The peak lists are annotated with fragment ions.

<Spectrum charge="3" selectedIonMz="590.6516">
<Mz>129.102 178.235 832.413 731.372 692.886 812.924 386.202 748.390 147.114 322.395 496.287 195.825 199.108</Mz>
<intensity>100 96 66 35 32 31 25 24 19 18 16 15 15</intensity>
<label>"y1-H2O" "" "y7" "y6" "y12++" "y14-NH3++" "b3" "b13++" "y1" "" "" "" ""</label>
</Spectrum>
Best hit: KQEPLVDKTDNNIQK
Est. probability: 90%
PTMs: none
Theoretical neutral mass: 1768.9319 Da
Share of listed intensity explained: 67%
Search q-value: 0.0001
Taxon: Trichoplusia ni

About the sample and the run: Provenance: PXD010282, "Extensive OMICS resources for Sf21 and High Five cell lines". Species listed for the study: Spodoptera frugiperda and Trichoplusia ni. Sample details: strain: High Five; material: cells; extract: tryptic peptides, high pH reversed-phase prefractionated; method: MaxQuant Andromeda peak list, HCD FTMS. Cleavage enzyme: trypsin. Peaks come from MaxQuant's processed lists, in which most multiply charged fragments are given as 1+.